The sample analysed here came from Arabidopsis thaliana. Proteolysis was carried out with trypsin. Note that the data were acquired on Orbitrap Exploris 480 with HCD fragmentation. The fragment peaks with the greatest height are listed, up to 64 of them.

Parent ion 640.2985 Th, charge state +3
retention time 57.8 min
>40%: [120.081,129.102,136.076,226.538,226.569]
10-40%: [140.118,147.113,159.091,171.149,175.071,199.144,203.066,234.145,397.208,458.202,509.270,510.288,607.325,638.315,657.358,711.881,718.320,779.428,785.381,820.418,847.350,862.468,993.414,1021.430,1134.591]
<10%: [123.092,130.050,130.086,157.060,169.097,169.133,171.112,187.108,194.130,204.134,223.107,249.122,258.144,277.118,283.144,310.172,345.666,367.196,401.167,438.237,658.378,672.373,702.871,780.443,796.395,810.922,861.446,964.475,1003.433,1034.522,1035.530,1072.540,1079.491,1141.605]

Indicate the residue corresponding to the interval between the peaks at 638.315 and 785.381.
Peak-to-peak difference 147.066; matches phenylalanine (F), residue mass 147.068.

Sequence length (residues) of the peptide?
Number of residues: 17.

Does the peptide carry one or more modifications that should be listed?
None.

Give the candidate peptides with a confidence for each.
DRGEPYESSIFEAAGYK (confident, 99%)

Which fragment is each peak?
* 120.081 = immonium F
* 129.102 = y1-H2O
* 130.086 = y1-NH3
* 136.076 = immonium Y
* 147.113 = y1
* 310.172 = y2
* 367.196 = y3
* 438.237 = y4
* 458.202 = b4
* 509.270 = y5
* 638.315 = y6
* 718.320 = b6
* 785.381 = y7
* 847.350 = b7
* 1021.430 = b9
* 1072.540 = y10

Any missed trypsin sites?
n = 1; after R2.